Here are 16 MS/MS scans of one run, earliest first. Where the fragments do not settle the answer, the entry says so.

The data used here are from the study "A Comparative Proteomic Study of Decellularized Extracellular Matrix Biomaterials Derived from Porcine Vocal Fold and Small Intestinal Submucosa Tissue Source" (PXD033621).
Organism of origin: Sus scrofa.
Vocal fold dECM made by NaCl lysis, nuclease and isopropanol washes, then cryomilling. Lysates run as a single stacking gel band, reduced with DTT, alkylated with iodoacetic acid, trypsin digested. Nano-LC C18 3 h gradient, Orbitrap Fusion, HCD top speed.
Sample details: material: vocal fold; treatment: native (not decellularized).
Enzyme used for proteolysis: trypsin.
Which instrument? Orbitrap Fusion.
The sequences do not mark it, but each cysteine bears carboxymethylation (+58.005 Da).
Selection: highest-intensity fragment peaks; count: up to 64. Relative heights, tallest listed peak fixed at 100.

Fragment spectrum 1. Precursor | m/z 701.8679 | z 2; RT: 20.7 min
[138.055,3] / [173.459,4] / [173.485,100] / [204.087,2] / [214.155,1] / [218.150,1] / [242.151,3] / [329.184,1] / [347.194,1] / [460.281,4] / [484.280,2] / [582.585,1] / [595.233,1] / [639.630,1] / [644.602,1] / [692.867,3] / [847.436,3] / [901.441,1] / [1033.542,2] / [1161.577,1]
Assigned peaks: 214.155: a2, 218.150: y2, 242.151: b2, 692.867: p-18(2+), 847.436: y10, 1033.542: y12, 1161.577: y13
Suggested sequence: QLQSVSQAAASGGAK 90%
Elemental formula: C57H99N19O22
Monoisotopic mass: 1401.7212 Da
Mass error: +0.0 ppm
Observed mass: 1401.721 Da

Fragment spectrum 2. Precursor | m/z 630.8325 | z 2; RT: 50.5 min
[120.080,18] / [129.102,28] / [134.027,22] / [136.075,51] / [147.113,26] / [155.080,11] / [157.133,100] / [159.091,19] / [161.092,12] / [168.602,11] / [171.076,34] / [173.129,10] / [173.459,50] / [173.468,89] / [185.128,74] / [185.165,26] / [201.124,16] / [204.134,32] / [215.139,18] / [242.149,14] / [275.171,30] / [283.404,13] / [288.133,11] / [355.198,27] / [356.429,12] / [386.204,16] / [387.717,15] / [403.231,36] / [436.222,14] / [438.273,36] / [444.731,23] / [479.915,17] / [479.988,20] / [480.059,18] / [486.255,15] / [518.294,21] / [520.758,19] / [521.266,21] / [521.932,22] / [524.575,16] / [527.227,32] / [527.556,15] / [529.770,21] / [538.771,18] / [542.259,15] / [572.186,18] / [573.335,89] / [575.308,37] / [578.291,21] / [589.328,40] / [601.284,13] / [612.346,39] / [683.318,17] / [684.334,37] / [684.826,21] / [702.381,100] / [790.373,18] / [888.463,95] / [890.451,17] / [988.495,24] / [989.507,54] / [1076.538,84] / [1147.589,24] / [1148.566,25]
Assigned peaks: 129.102: y1-18, 147.113: y1, 157.133: a2, 159.091: imm. W, 185.128: b2, 204.134: y2, 242.149: internal-IQ, 275.171: y3, 288.133: internal-TW, 355.198: b4-18, 386.204: y4-17, 403.231: y4, 436.222: y8-17(2+), 444.731: y8(2+), 486.255: y9-18(2+), 529.770: y10-18(2+), 538.771: y10(2+), 573.335: y6, 702.381: y7, 888.463: y8, 989.507: y9, 1076.538: y10
Suggested sequence: LASTWEGIQAGK 99%
Elemental formula: C56H89N15O18
Monoisotopic mass: 1259.6510 Da
Mass error: -0.4 ppm
Observed mass: 1259.650 Da

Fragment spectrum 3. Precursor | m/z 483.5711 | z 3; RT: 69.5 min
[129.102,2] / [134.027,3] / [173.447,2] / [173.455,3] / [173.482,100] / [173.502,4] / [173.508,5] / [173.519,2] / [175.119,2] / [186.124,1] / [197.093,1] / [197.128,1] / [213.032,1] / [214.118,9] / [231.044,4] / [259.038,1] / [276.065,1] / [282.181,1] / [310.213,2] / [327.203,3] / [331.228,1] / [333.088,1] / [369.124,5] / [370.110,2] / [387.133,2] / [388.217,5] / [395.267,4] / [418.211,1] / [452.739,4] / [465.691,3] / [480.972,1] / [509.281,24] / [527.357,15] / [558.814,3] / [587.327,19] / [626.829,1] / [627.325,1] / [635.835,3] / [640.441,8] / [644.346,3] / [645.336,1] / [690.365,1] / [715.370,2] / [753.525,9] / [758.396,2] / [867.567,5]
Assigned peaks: 134.027: a1, 175.119: y1, 259.038: b2-17, 276.065: b2, 333.088: b3, 388.217: y6(2+), 452.739: y7(2+), 509.281: y8(2+), 558.814: y9(2+), 587.327: y10(2+), 635.835: y11-17(2+), 644.346: y11(2+), 758.396: y6-17
Suggested sequence: CNGVLEGIRICR 99%
Elemental formula: C58H101N19O20S2
Monoisotopic mass: 1447.6912 Da
Mass error: +0.2 ppm
Observed mass: 1447.691 Da

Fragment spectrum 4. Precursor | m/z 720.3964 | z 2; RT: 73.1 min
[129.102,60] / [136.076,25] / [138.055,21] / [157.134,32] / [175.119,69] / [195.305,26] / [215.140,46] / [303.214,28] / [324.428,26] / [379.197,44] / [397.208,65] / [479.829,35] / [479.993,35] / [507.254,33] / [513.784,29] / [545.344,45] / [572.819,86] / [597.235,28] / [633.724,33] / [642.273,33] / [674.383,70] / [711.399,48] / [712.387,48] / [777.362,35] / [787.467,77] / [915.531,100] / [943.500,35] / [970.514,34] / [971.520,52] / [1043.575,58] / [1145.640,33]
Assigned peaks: 175.119: y1, 215.140: internal-LT, 303.214: y2, 379.197: b4-18, 397.208: b4, 507.254: b5-18, 513.784: y8-17(2+), 545.344: y4, 572.819: y9(2+), 674.383: y5, 787.467: y6, 915.531: y7, 1043.575: y8
Suggested sequence: [Gln->pyro-Glu]-QALTQQLEELKR 99%
Elemental formula: C62H106N18O21
Monoisotopic mass: 1438.7780 Da
Mass error: +0.2 ppm
Observed mass: 1438.778 Da

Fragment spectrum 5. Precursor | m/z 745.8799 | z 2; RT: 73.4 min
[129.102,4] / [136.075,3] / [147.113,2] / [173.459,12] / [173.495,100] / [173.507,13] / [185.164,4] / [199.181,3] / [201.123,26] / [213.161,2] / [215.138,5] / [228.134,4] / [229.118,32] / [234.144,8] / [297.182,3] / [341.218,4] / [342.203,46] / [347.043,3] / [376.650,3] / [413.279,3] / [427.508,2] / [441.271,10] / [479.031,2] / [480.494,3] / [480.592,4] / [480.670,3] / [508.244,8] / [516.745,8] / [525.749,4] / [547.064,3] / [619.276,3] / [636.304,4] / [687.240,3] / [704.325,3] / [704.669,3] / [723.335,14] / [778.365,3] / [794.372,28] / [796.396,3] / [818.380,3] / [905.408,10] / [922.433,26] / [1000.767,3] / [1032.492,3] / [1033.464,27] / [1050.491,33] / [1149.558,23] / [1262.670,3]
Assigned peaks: 129.102: y1-18, 147.113: y1, 185.164: internal-LV-28, 201.123: a2, 213.161: internal-LV, 228.134: internal-VQ, 229.118: b2, 234.144: y2, 341.218: internal-LVQ, 342.203: b3, 413.279: a4, 441.271: b4, 508.244: y4, 516.745: y9-18(2+), 525.749: y9(2+), 619.276: y5-17, 636.304: y5, 723.335: y6, 794.372: y7, 905.408: y8-17, 922.433: y8, 1033.464: y9-17, 1050.491: y9, 1149.558: y10
Suggested sequence: DLLVQQASQCLSK 99%
Elemental formula: C62H107N17O23S
Monoisotopic mass: 1489.7446 Da
Mass error: +0.4 ppm
Observed mass: 1489.745 Da

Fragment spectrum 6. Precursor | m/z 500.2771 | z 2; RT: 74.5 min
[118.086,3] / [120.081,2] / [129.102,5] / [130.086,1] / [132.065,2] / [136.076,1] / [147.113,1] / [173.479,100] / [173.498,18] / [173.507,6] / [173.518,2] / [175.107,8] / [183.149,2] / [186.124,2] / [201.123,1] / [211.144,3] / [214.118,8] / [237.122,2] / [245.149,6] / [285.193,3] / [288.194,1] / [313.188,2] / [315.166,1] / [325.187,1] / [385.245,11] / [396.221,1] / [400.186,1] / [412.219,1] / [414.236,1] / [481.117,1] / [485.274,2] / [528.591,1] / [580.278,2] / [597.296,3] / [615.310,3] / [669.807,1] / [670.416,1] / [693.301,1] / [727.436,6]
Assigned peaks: 118.086: y1, 175.107: y2, 186.124: a3, 214.118: b3, 285.193: a4, 288.194: y3, 313.188: b4, 385.245: y4, 396.221: b5-18, 414.236: b5, 597.296: b7-18, 615.310: b7
Suggested sequence: GGVVTSNPLGV 99%
Elemental formula: C43H74N12O15
Monoisotopic mass: 998.5397 Da
Mass error: -0.0 ppm
Observed mass: 998.540 Da

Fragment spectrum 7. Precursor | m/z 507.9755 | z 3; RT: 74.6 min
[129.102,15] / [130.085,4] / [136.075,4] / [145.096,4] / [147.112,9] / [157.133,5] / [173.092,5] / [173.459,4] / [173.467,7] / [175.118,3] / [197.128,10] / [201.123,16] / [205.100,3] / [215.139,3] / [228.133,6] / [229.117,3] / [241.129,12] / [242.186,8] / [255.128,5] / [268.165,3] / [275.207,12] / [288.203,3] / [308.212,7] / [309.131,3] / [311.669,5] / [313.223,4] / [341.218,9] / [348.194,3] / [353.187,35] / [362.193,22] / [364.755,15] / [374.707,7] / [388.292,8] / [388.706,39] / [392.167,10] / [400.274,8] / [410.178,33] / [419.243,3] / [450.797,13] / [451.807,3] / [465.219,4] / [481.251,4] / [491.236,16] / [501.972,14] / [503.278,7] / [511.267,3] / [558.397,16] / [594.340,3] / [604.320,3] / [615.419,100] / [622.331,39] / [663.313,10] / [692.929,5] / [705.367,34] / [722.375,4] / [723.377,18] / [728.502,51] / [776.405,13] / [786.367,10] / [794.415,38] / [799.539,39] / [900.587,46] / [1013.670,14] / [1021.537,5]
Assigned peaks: 129.102: y1-18, 130.085: y1-17, 145.096: internal-TA-28, 147.112: y1, 173.092: internal-TA, 197.128: internal-LT-18, 201.123: internal-TV, 215.139: internal-LT, 228.133: internal-LGG, 242.186: internal-LK, 255.128: b5(2+), 275.207: y2, 308.212: y6(2+), 309.131: b3, 311.669: b6(2+), 341.218: internal-LGGI, 353.187: b7-18(2+), 362.193: b7(2+), 364.755: y7(2+), 388.292: y3, 388.706: b8-18(2+), 392.167: b4-18, 400.274: y8(2+), 410.178: b4, 450.797: y9(2+), 491.236: b5-18, 501.972: p-18(3+), 558.397: y5, 604.320: b6-18, 615.419: y6, 622.331: b6, 692.929: y14(2+), 705.367: b7-18, 723.377: b7, 728.502: y7, 776.405: b8-18, 794.415: b8, 799.539: y8, 900.587: y9, 1013.670: y10, 1021.537: b11
Suggested sequence: HGNTVLTALGGILKK 99%
Elemental formula: C68H120N20O19
Monoisotopic mass: 1520.9039 Da
Mass error: +0.5 ppm
Observed mass: 1520.905 Da

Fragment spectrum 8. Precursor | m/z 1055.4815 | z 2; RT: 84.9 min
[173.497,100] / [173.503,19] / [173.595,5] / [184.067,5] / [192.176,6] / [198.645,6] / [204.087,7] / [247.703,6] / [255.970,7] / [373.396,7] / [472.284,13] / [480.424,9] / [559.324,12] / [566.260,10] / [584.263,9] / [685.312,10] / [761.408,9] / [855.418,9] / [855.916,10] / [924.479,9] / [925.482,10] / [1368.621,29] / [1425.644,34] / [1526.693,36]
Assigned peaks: 472.284: y4, 559.324: y5, 566.260: b6-18, 584.263: b6, 685.312: b7, 761.408: y7, 924.479: y8, 925.482: y8 13C, 1368.621: y11, 1425.644: y12, 1526.693: y13
Suggested sequence: NPDGSITGPWCYTTSPTVR 90%
Elemental formula: C91H136N24O32S
Monoisotopic mass: 2108.9473 Da
Mass error: +0.5 ppm
Observed mass: 2108.948 Da

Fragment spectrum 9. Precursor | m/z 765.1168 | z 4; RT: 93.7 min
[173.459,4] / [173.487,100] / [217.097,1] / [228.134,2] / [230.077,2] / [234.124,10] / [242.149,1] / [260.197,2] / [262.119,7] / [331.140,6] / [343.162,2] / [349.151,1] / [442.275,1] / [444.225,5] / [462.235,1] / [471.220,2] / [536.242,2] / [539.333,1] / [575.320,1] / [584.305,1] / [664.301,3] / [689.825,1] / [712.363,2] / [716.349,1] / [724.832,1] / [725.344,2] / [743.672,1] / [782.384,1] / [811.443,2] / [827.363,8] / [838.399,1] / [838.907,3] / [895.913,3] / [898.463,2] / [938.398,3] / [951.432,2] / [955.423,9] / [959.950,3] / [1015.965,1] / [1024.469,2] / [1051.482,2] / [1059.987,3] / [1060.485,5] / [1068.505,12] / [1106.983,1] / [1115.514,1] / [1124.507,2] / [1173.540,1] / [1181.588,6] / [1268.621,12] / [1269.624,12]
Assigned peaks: 230.077: b2, 260.197: y2, 343.162: b3, 471.220: b4, 584.305: b5, 712.363: b6, 724.832: y12(2+), 811.443: b7, 838.399: y14(2+), 838.907: y14(2+) 13C, 895.913: y15(2+), 951.432: y16-17(2+), 959.950: y16(2+), 1015.965: y17-17(2+), 1024.469: y17(2+), 1051.482: y18-17(2+), 1059.987: y18(2+), 1060.485: y18(2+) 13C, 1115.514: y19-17(2+), 1173.540: y20(2+)
Suggested sequence: NDLQLQVQAEQDNLADAEERCDQLIK 90%
Elemental formula: C125H205N37O50S
Monoisotopic mass: 3056.4357 Da
Mass error: +0.8 ppm
Observed mass: 3056.438 Da
Looks chimeric with: NFSLLQYQCDLK (2+, m/z 765.37): 262.119: b2, 349.151: b3, 462.235: b4, 536.242: y4, 575.320: b5, 664.301: y5, 827.363: y6, 955.423: y7, 1068.505: y8, 1181.588: y9, 1268.621: y10

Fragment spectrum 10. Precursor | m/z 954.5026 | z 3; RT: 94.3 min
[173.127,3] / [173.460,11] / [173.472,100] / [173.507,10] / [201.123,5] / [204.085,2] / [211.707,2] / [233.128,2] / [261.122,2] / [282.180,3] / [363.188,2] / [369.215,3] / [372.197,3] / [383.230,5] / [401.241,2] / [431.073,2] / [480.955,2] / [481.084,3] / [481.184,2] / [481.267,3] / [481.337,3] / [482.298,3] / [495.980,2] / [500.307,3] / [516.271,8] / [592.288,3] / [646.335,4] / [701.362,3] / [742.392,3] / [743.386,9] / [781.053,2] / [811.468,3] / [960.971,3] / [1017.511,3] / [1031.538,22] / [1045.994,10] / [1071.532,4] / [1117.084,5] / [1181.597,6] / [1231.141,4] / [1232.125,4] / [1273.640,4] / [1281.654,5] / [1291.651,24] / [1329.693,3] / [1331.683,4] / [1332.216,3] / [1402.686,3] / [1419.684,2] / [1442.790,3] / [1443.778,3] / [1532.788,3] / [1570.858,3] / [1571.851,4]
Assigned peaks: 173.127: a2, 201.123: b2, 282.180: b3-18, 363.188: y3, 383.230: b4-18, 401.241: b4, 482.298: b5-18, 500.307: b5, 516.271: y9(2+), 592.288: y5, 646.335: y11(2+), 701.362: y12-18(2+), 811.468: b8-18, 1031.538: y9, 1117.084: y19(2+), 1181.597: y20(2+), 1231.141: y21(2+), 1273.640: y11-18, 1281.654: y22(2+), 1291.651: y11, 1329.693: b12, 1402.686: y12-17, 1419.684: y12, 1442.790: b13, 1532.788: y13, 1570.858: b14, 1571.851: b14 13C
Suggested sequence: ISVTVETVYTHVLQPYPTQITQSEK 90%
Elemental formula: C129H205N31O42
Monoisotopic mass: 2860.4858 Da
Mass error: +0.0 ppm
Observed mass: 2860.486 Da

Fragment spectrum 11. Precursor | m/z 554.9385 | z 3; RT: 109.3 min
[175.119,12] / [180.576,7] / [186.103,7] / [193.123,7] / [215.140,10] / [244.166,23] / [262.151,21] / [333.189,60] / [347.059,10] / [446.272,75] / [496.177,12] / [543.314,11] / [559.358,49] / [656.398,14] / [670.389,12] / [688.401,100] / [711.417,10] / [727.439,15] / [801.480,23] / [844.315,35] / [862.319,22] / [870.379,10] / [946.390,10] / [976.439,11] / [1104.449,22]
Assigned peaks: 175.119: y1, 262.151: y2, 333.189: y3, 446.272: y4, 559.358: y5, 670.389: y6-18, 688.401: y6, 801.480: y7, 844.315: b9-18, 862.319: b9, 1104.449: b11
Suggested sequence: GAGTDEGCLIEILASR 90%
Elemental formula: C68H115N19O27S
Monoisotopic mass: 1661.7931 Da
Mass error: +0.4 ppm
Observed mass: 1661.794 Da

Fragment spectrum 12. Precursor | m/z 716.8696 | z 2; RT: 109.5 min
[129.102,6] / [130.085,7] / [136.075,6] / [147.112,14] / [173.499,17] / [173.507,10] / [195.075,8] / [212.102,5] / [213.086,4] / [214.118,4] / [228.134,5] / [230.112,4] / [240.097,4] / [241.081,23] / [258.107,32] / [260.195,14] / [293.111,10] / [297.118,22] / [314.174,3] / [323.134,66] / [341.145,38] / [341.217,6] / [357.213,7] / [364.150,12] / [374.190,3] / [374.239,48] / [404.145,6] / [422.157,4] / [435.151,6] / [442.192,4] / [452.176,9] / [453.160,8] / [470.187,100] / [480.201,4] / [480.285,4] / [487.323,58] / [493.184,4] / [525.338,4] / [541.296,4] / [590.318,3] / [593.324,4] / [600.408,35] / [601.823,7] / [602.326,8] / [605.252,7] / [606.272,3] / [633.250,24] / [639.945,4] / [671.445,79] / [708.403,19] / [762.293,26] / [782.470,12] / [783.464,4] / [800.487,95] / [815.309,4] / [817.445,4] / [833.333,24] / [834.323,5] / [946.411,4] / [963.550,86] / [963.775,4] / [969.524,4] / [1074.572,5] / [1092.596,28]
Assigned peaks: 129.102: y1-18, 130.085: y1-17, 136.075: imm. Y, 147.112: y1, 195.075: b2-18, 212.102: internal-TQ-18, 213.086: b2, 228.134: internal-LN, 230.112: internal-TQ, 240.097: internal-QE-18, 258.107: internal-QE, 260.195: y2, 293.111: internal-EY, 323.134: b3-18, 341.145: b3, 341.217: internal-LLN, 357.213: y3-17, 364.150: internal-YEA, 374.239: y3, 404.145: internal-EYE-18, 422.157: internal-EYE, 442.192: a4, 452.176: b4-18, 453.160: b4-17, 470.187: b4, 487.323: y4, 600.408: y5, 601.823: y10-18(2+), 602.326: y10-18(2+) 13C, 605.252: a5, 633.250: b5, 671.445: y6, 762.293: b6, 782.470: y7-18, 783.464: y7-17, 800.487: y7, 833.333: b7, 946.411: b8, 963.550: y8, 1074.572: y9-18, 1092.596: y9
Suggested sequence: [Gln->pyro-Glu]-QTQEYEALLNIK 99%
Elemental formula: C64H101N15O22
Monoisotopic mass: 1431.7246 Da
Mass error: +0.1 ppm
Observed mass: 1431.725 Da

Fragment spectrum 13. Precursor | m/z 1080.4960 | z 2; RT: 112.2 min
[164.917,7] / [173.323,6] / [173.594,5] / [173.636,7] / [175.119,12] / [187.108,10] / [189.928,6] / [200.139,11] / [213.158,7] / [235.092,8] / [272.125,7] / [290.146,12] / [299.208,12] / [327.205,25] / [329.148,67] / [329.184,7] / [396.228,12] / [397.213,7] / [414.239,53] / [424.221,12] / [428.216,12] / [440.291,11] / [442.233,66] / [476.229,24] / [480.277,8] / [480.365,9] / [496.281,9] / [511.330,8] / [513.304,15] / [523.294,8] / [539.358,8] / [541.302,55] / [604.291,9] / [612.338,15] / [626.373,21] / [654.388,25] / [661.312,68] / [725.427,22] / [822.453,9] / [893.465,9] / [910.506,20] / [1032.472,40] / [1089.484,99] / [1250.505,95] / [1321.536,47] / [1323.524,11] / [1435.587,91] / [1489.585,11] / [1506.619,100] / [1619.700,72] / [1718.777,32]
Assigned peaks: 175.119: y1, 187.108: a2, 272.125: b3, 290.146: y2, 327.205: internal-VGGI, 329.148: b4, 414.239: a5, 424.221: b5-18, 442.233: b5, 476.229: y3, 513.304: a6, 523.294: b6-18, 541.302: b6, 604.291: y4, 654.388: b7, 661.312: y5, 725.427: b8, 822.453: b9-17, 910.506: b10, 1032.472: y8, 1089.484: y9, 1250.505: y10, 1321.536: y11, 1435.587: y12, 1489.585: y13-17, 1506.619: y13, 1619.700: y14, 1718.777: y15
Suggested sequence: DVGGIVLANACGPCIGQWDR 99%
Elemental formula: C91H142N26O31S2
Monoisotopic mass: 2158.9776 Da
Mass error: -0.1 ppm
Observed mass: 2158.977 Da

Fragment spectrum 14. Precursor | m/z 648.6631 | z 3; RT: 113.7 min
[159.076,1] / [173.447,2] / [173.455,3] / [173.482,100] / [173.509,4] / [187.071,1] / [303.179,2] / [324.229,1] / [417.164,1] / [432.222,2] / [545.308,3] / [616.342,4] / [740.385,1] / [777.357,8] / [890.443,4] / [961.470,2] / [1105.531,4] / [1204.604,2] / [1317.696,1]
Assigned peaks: 159.076: a2, 187.071: b2, 303.179: y2, 324.229: internal-PII, 417.164: b4, 432.222: y3, 545.308: y4, 616.342: y5, 740.385: b7, 777.357: y6, 890.443: y7, 961.470: y8, 1105.531: y10, 1204.604: y11, 1317.696: y12
Suggested sequence: GEETPIIVGSALCALEQR 99%
Elemental formula: C82H138N22O30S
Monoisotopic mass: 1942.9670 Da
Mass error: +0.2 ppm
Observed mass: 1942.967 Da

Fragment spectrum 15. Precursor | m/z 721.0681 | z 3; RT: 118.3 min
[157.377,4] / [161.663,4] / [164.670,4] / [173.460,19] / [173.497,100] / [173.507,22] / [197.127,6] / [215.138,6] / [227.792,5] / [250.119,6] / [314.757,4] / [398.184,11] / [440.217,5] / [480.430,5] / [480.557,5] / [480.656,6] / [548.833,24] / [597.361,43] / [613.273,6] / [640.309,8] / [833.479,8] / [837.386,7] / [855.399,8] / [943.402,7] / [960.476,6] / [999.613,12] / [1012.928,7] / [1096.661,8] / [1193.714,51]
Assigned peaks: 215.138: a2, 398.184: internal-PNW, 440.217: b4-18, 548.833: y10(2+), 597.361: y11(2+), 837.386: b7-18, 855.399: b7, 999.613: y9, 1096.661: y10, 1193.714: y11
Suggested sequence: EISQPNWIPPPEVTLVLTK 60%
Observed mass: 2160.182 Da

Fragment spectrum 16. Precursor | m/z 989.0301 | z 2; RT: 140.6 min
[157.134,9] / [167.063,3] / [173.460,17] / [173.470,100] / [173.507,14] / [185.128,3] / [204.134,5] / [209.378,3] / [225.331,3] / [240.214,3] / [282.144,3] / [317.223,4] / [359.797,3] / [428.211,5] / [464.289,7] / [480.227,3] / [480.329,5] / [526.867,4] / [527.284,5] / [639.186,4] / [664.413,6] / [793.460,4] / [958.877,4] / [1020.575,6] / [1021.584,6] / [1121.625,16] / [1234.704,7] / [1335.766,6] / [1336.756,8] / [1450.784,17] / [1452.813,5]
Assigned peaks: 157.134: a2, 185.128: b2, 204.134: y2, 317.223: y3, 428.211: b4, 464.289: y4, 527.284: b5, 664.413: y6, 793.460: y7, 1020.575: y9, 1021.584: y9 13C, 1121.625: y10, 1234.704: y11, 1335.766: y12, 1450.784: y13
Suggested sequence: AIENVDTLTNLESLFLGK 99%
Elemental formula: C88H145N21O30
Monoisotopic mass: 1976.0466 Da
Mass error: -0.5 ppm
Observed mass: 1976.046 Da